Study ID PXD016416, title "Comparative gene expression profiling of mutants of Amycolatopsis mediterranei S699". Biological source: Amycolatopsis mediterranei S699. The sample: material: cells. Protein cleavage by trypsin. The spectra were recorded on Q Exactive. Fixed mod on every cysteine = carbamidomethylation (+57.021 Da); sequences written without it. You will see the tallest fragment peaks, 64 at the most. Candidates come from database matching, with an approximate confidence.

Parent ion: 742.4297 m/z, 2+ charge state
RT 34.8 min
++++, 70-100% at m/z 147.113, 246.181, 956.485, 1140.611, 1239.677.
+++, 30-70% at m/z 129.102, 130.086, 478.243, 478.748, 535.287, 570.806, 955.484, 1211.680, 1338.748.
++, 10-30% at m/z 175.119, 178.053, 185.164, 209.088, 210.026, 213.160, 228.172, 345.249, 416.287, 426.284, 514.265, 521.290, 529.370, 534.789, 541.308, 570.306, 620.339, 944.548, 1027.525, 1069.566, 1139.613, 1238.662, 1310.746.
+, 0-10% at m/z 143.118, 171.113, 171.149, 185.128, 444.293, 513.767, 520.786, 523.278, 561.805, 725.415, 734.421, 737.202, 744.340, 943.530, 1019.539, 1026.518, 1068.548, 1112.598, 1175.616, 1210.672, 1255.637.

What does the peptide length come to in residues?
14 residues in total.

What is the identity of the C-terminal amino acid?
That is lysine (K).

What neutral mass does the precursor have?
In daltons, 1482.845, from (m/z − 1.00728) × 2.

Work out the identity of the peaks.
147.113 y1 +K | 246.181 y2 +V | 345.249 y3 +V | 416.287 y4 +A | 529.370 y5 +I | 213.160 b2 +IV | 426.284 b4 +GR | 541.308 b5 +D | 955.484 b9 | 478.243 b9++ | 534.789 b10++ +I | 1139.613 b11 +A | 570.306 b11++ | 1238.662 b12 +V | 129.102 y1-H2O | 130.086 y1-NH3 | 228.172 y2-H2O | 520.786 y10-H2O++ | 185.164 a2 | 1210.672 a12

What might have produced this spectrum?
* IVGRDPTTDIAVVK: secure, 99%

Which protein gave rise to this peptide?
Serine protease PepD (RAM_42775, A0A9R0P622), residues 232 to 245.

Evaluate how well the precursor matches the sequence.
Expected m/z 742.4276; deviation +2.9 ppm.